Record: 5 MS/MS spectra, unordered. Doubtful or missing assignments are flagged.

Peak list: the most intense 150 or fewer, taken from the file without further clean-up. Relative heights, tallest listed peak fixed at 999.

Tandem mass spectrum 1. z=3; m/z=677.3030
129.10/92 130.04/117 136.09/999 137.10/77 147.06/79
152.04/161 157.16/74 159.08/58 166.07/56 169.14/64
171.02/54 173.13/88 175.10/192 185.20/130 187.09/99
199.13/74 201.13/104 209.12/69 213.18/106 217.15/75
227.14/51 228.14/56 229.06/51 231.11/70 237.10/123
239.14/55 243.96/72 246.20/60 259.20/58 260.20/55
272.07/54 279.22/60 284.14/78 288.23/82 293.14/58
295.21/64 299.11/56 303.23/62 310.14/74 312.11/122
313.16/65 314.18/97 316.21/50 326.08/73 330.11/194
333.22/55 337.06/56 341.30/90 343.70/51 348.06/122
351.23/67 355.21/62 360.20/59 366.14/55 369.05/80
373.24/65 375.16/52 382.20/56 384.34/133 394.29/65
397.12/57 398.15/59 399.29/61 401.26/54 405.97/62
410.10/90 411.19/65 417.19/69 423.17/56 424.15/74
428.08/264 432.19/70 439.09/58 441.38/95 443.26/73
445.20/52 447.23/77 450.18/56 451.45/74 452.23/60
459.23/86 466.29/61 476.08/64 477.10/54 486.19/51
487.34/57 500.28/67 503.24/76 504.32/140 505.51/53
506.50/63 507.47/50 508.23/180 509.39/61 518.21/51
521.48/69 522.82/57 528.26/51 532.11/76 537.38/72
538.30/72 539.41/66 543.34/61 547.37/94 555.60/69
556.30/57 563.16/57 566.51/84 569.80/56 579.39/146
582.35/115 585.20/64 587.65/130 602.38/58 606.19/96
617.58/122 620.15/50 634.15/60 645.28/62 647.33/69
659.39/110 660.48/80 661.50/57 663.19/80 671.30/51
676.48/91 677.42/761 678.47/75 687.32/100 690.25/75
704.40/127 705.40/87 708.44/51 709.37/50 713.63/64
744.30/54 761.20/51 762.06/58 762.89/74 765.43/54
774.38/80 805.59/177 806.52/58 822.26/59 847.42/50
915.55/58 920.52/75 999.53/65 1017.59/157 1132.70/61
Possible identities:
- GSGDT(ph)SSLIDPDTSLSELR (long shot, 30%)
- GSGDTS(ph)SLIDPDTSLSELR (long shot, 30%)
- GS(ph)GDTSSLIDPDTSLSELR (long shot, 25%)
- GSGDTSS(ph)LIDPDTSLSELR (long shot, 15%)
Protein match: Leucine-rich repeat flightless-interacting protein 2 (Lrrfip2, Q91WK0)
Location: 110-128
Peak assignments under the best match:
y1	175.10
y2	288.23
y4	504.32
y5	617.58
y6	704.40
y7	805.59
y8	920.52
y9	1017.59
b6	585.20
b8-98 or y6-17	687.32
y4+i	505.51
y7+i	806.52

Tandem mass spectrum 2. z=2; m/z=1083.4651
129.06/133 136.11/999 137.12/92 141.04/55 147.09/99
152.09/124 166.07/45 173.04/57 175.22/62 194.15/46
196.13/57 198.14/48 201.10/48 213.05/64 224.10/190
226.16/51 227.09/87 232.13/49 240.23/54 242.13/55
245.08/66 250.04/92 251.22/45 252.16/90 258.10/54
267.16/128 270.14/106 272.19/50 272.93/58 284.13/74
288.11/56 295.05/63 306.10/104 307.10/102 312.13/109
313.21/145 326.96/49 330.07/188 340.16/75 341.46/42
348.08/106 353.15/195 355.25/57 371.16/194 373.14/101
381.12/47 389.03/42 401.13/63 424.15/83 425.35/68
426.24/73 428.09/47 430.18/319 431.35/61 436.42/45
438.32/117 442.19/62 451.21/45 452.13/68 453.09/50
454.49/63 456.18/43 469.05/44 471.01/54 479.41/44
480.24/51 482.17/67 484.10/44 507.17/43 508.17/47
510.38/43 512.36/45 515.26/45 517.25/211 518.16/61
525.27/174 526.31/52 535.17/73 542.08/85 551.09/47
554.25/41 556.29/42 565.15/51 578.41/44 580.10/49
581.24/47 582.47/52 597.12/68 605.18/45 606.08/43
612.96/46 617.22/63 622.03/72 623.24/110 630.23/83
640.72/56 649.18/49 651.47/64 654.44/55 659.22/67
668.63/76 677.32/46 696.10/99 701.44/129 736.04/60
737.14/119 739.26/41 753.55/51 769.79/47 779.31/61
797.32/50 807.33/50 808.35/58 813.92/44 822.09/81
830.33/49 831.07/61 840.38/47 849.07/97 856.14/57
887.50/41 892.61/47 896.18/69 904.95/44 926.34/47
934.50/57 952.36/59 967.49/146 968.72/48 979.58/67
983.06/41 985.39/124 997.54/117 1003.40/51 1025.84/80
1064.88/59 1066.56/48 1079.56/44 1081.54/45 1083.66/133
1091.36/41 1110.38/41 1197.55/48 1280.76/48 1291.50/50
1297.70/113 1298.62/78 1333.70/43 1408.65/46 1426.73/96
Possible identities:
- ATS(ph)AETVESENHEALSGPEK (likely, 80%)
- ATSAET(ph)VESENHEALSGPEK (long shot, 15%)
Protein match: Ubiquitin carboxyl-terminal hydrolase MINDY-1 (Mindy1, Q76LS9)
Location: 14-33
Peak assignments under the best match:
y1	147.09
y3	373.14
y4	430.18
y5	517.25
y6	630.23
y7	701.44
y8	830.33
y9	967.49
y12	1297.70
y13	1426.73
y18^2	997.54
b2	173.04
b3	340.16
y1-18	129.06
y2-18	258.10
y3-18	355.25
y13-18	1408.65
b3-98	242.13
b4-98	313.21
b5-98	442.19
b6-18	623.24
a3	312.13
y4+i	431.35
y5+i	518.16
y12+i	1298.62

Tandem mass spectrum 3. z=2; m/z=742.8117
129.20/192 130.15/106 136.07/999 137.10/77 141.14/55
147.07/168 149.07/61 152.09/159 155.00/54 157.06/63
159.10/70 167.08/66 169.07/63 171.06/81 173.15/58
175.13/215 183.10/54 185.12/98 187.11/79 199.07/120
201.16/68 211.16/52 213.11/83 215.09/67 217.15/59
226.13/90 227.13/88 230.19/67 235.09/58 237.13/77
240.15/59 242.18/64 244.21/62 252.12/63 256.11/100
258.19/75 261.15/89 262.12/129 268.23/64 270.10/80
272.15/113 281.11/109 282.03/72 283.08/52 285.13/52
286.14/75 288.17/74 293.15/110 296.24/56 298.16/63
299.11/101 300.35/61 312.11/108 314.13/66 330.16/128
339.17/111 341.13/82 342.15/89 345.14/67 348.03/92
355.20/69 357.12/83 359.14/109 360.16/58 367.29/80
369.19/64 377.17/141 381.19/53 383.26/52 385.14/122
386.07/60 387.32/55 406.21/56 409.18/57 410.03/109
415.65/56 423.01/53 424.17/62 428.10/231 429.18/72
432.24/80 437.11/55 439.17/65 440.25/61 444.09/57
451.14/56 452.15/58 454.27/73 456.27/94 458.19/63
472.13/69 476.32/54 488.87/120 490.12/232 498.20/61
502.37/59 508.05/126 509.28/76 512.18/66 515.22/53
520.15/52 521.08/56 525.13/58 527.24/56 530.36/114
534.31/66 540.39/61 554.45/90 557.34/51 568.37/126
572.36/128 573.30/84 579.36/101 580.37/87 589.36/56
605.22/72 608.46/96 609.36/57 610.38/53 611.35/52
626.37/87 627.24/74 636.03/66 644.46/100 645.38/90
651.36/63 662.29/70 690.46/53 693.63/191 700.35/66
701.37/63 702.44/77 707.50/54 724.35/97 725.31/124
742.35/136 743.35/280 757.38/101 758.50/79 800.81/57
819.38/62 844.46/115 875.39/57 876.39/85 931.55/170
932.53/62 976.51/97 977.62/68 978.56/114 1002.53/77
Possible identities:
- ADS(ph)EASSGPLLDDK (near certain, 99%)
Mass error: +0.6 ppm
Intensity explained: 14%
Protein match: SLIT-ROBO Rho GTPase-activating protein 3 (Srgap3, Q812A2)
Location: 815-828
Order not fixed by the main ion series: A1-D2, S3-E4, P9-L10
Peak assignments:
y1	147.07
y2	262.12
y3	377.17
y4	490.12
y6	700.35
y7	757.38
y8	844.46
y9	931.55
y10	1002.53
b2	187.11
y3-18	359.14
b2-18	169.07
b3-98	256.11
b4-98	385.14
b5-98	456.27
a2	159.10
y9+i	932.53

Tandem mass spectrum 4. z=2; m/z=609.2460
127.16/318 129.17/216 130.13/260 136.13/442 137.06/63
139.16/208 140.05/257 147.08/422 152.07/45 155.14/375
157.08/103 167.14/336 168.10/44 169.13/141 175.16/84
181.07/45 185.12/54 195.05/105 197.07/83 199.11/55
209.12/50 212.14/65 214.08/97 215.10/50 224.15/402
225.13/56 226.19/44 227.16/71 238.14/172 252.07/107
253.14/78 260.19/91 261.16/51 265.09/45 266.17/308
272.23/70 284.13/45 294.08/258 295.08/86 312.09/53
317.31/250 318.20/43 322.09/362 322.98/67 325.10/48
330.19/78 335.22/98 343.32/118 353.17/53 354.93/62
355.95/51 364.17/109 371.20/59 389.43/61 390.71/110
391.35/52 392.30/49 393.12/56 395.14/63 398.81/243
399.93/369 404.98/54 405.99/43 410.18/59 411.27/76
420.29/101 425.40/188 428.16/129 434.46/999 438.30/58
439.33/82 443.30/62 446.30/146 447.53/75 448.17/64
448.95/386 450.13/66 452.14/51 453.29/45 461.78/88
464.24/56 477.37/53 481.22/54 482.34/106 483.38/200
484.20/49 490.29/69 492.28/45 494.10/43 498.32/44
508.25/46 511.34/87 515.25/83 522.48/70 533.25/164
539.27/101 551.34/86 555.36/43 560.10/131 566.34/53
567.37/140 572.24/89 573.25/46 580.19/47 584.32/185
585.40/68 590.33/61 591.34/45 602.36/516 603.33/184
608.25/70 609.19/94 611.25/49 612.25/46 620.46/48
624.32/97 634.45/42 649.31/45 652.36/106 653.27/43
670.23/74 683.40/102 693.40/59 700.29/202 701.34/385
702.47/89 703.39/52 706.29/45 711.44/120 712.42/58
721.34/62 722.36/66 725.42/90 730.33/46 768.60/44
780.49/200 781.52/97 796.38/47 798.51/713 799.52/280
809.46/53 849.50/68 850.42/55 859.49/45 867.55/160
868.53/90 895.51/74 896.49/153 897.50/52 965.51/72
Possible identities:
- GPS(ph)PVS(ph)SEGIK (very likely, 85%)
- GPS(ph)PVSS(ph)EGIK (long shot, 15%)
Mass error: -0.3 ppm
Intensity explained: 35%
Protein match: Solute carrier family 12 member 5 (Slc12a5, Q91V14)
Location: 1042-1052
Order not fixed by the main ion series: G1-P2, P4-V5
Peak assignments under the best match:
y1	147.08
y2	260.19
y3	317.31
y4	446.30
y5	533.25
y6	700.29
y8	896.49
y8^2	448.95
b2	155.14
b3	322.09
y1-18	129.17
y1-17	130.13
y6-98	602.36
y7-98	701.34
y8-98	798.51
y8-98^2	399.93
y9-98	965.51
b3-98	224.15
b5-98	420.29
a2	127.16
a3	294.08
y6-98+i	603.33
y7-98+i	702.47
y8+i	897.50

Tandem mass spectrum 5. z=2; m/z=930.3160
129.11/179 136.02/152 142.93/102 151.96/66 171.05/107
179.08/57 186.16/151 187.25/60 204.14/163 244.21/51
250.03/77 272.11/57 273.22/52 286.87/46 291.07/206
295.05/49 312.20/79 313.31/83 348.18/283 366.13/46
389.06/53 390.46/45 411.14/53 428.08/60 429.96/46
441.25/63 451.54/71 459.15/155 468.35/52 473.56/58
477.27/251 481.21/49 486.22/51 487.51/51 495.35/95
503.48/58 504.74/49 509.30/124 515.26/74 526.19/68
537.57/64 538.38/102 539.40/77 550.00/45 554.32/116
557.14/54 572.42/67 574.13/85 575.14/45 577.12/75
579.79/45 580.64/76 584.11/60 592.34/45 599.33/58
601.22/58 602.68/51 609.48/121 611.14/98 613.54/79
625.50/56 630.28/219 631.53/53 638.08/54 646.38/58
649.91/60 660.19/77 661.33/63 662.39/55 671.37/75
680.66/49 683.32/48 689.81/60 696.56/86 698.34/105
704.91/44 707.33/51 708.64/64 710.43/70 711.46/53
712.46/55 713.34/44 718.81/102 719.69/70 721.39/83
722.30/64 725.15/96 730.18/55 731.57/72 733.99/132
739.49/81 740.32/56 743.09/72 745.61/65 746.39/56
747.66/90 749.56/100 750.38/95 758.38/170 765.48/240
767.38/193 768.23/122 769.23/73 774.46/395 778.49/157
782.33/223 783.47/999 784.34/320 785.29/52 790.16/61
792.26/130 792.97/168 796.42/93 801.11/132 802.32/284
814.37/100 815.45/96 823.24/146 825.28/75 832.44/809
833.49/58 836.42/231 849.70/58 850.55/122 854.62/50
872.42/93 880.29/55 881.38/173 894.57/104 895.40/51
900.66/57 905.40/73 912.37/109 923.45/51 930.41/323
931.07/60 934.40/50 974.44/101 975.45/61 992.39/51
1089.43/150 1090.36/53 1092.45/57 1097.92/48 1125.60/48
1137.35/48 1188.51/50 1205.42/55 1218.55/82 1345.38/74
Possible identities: unknown

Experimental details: The biological source of the sample is Mus musculus. Measurements were performed with Orbitrap Fusion Lumos as the instrument. Fragment masses are of low resolution, good to about 0.5 m/z.